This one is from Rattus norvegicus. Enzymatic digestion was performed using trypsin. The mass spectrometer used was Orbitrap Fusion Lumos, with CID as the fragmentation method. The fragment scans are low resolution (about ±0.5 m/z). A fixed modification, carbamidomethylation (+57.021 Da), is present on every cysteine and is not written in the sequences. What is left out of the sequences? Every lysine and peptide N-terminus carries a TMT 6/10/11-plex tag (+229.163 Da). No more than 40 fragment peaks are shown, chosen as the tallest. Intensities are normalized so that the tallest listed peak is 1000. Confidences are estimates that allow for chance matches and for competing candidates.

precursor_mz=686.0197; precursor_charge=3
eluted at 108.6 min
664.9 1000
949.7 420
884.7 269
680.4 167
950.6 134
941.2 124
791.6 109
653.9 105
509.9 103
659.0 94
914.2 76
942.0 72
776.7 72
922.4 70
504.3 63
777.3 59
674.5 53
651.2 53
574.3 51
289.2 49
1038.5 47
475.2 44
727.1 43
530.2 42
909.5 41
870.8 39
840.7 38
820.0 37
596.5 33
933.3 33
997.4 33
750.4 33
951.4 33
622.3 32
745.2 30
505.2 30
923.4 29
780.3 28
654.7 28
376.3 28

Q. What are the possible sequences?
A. FQFQEEGKEGENR (confidence 99%)

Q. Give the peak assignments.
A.
289.2  y2+
475.2  y4+
509.9  y7++
574.3  y8++
680.4  parent-H2O+++
727.1  b8++
780.3  b4+
791.6  b9++
820.0  b10++
840.7  y12++
884.7  b11++
909.5  b5+
941.2  b12++
1038.5  b6+

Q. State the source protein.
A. Actin-related protein 2/3 complex subunit 2 (Arpc2, P85970), residues 129 to 141; the same sequence is also encoded elsewhere (other genes: 1).